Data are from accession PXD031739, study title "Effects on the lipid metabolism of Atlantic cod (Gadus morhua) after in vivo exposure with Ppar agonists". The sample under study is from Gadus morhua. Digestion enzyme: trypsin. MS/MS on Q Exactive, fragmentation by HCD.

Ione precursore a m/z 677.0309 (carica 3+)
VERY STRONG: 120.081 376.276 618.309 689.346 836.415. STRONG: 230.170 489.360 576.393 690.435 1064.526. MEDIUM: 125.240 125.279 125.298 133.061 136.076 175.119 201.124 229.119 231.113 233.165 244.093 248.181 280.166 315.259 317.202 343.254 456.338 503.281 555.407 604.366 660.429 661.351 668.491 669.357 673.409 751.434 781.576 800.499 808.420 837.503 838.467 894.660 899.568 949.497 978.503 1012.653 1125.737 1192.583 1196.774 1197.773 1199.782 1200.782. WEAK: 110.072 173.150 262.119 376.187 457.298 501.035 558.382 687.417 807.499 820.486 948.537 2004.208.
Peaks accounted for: 376.276 (y1 +K(+229.16)) | 489.360 (y2 +L) | 576.393 (y3 +S) | 690.435 (y4 +N) | 837.503 (y5 +F) | 317.202 (b1 +(+229.16)-S) | 503.281 (b2 +W) | 618.309 (b3 +D) | 689.346 (b4 +A) | 836.415 (b5 +F) | 949.497 (b6 +L) | 1064.526 (b7 +D) | 1192.583 (b8 +Q) | 558.382 (y3-H2O) | 673.409 (y4-NH3) | 948.537 (y6-NH3) | 661.351 (a4) | 808.420 (a5) | 201.124 (internal SL) | 229.119 (internal LD) | 244.093 (internal DQ) | 262.119 (internal FN) | 376.187 (internal FLD) | 120.081 (immonium F) | 230.170 (intact tag)
Leading candidate: (+229.16)-SWDAFLDQFNSLK(+229.16)
Conf.: high
Modified residues: a TMT 6/10/11-plex tag on the N-terminus and a TMT 6/10/11-plex tag on K13; Formula: C89[13C]8H143N19[15N]2O26; Theoretical neutral mass: 2028.0722 Da; Precursor mass error: -0.7 ppm; Share of listed intensity explained: 73%; Bonds covered: 12 of 12; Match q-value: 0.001; Measured neutral mass: 2028.071 Da
Probable co-eluting peptide: (+229.16)-LLVILLQASR, 2+, precursor 677.95. Ions: 175.119 (y1) | 456.338 (b2) | 555.407 (b3) | 668.491 (b4) | 687.417 (y6) | 781.576 (b5) | 800.499 (y7) | 894.660 (b6) | 899.568 (y8) | 1012.653 (y9)